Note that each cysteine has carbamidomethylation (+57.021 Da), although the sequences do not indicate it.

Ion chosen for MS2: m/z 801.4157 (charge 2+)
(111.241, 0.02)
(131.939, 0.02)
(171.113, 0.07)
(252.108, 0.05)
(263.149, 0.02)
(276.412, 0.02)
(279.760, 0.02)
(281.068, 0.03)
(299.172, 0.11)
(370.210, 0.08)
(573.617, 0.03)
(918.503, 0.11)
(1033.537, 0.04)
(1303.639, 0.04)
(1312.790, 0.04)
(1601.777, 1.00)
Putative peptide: AVQAAQDGQTLESRK
Match confidence: 90%
Lower-ranked matches: none in contention
Mass error: -0.0 ppm; Matched intensity: 24%; Backbone bonds with an ion: 5 of 14; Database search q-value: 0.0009; Species: Helicobacter pylori
Peaks accounted for:
y8 918.50
y9 1033.54
b2 171.11
b3 299.17
b4 370.21

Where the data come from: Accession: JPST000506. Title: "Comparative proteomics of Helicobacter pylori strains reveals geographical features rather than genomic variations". Recorded for this sample: organism: Helicobacter pylori. Proteins were digested with trypsin.